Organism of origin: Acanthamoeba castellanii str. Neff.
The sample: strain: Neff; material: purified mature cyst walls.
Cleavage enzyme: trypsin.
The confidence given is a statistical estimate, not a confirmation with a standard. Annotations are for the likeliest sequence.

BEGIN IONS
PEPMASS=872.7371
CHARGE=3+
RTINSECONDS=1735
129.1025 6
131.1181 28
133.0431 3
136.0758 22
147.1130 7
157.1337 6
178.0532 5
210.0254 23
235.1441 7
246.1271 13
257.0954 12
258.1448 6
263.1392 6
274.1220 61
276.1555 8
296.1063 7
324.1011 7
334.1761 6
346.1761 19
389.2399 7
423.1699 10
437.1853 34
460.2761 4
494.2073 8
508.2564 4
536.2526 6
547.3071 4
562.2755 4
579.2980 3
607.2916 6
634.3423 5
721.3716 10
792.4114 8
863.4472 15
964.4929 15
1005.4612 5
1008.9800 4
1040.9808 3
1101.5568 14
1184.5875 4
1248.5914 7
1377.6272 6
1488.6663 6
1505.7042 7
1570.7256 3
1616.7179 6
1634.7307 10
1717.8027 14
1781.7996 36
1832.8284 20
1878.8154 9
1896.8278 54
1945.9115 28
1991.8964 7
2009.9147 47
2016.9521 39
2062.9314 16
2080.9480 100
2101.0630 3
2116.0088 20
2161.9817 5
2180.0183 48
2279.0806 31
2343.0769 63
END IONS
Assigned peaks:
129.10	y1-H2O
133.04	immonium C(cam)
136.08	immonium Y
147.11	y1
235.14	int(YV-CO)
246.13	a2
258.14	y2-H2O
263.14	int(YV)
274.12	b2
276.16	y2
296.11	int(C(cam)Y-CO)
324.10	int(C(cam)Y)
334.18	int(YVA)
389.24	y3
423.17	int(C(cam)YV)
437.19	b3
460.28	y4
494.21	int(C(cam)YVA)
508.26	a4
536.25	b4
547.31	y5
579.30	a5
607.29	b5
634.34	y6
721.37	y7
792.41	y8
863.45	y9
964.49	y10
1005.46	y18++
1008.98	y19-CH4SO++
1040.98	y19++
1101.56	y11
1184.59	y12-CH4SO
1248.59	y12
1377.63	y13
1488.67	y14-NH3
1570.73	y15-CH4SO
1616.72	y15-H2O
1634.73	y15
1717.80	y16-CH4SO
1781.80	y16
1832.83	y17-CH4SO
1878.82	b16-NH3
1896.83	y17
1945.91	y18-CH4SO
1991.90	y18-H2O
2009.91	y18
2016.95	y19-CH4SO
2062.93	y19-H2O
2080.95	y19
2116.01	y20-CH4SO
2180.02	y20
2279.08	y21-CH4SO
2343.08	y21
Candidate: LC(cam)YVALDFEQEM(ox)HTAASSSALEK
Est. probability: 99%
PTMs: carbamidomethylation on C2 and oxidation on M12
Mass error: +0.4 ppm
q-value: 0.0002
Residues whose order the peaks leave open: L1-C2, E9-Q10